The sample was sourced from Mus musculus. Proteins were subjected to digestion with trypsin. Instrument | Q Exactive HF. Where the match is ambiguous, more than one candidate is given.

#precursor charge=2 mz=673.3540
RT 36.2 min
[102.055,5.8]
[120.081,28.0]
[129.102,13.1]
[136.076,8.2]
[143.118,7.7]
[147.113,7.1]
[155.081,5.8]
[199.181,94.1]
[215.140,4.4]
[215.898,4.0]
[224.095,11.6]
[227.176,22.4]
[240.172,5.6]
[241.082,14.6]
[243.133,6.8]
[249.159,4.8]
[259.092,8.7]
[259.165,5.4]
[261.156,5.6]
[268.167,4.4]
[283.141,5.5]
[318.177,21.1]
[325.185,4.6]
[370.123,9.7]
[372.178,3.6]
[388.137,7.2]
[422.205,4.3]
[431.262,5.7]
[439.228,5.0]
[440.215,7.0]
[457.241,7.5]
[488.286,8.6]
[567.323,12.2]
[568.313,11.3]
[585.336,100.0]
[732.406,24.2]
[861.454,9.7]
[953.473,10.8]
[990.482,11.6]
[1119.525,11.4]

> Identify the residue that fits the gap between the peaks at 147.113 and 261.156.
The observed gap, 114.043, agrees with the residue mass of asparagine (N), 114.043.

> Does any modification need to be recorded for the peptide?
No modification to report.

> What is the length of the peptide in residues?
The peptide has 12 residues.

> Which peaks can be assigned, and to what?
147.11 y1 +K, 261.16 y2 +N, 318.18 y3 +G, 431.26 y4 +I, 488.29 y5 +G, 585.34 y6 +P, 732.41 y7 +F, 861.45 y8 +E, 990.48 y9 +E, 1119.53 y10 +E, 227.18 b2 +LI, 129.10 y1-H2O, 568.31 y6-NH3, 199.18 a2, 155.08 int PG, 215.14 int IE-CO, 241.08 int EE-H2O, 243.13 int IE, 259.09 int EE, 268.17 int PGI, 325.19 int PGIG, 370.12 int EEE-H2O, 372.18 int IEE, 388.14 int EEE, 439.23 int PGIGN, 102.06 imm. E, 120.08 imm. F

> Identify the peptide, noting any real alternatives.
LIEEEFPGIGNK
Est. probability: 0.99
Next best: n/a